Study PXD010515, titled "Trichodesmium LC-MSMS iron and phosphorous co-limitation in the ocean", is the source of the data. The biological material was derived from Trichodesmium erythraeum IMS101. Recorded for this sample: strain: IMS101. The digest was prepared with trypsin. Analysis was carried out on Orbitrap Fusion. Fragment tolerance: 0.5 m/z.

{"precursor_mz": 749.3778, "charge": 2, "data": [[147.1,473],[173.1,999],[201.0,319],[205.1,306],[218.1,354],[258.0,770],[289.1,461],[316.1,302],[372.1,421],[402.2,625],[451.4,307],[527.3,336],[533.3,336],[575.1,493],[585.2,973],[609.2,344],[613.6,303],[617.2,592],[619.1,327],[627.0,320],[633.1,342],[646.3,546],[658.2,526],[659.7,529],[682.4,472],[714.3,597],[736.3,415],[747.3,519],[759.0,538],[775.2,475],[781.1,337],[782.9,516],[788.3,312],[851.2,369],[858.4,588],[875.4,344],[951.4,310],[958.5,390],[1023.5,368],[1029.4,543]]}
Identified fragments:
147.1  y1 +K
218.1  y2 +A
289.1  y3 +A
402.2  y4 +L
533.3  y5 +M
646.3  y6 +L
747.3  y7 +T
875.4  y8 +Q
201.0  b2 +SI
258.0  b3 +G
173.1  a2
Leading candidate: SIGM(+15.99)AM(+15.99)QTLMLAAK
Probability: 0.99
PTMs: oxidation on M4 and oxidation on M6 | Calculated mass: 1496.7401 Da | Precursor error: +0.6 ppm | Intensity explained: 31% | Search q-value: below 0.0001 | Organism: Trichodesmium erythraeum | Precursor neutral mass: 1496.741 Da | Stretches of unproven order: S1-I2, M4-M6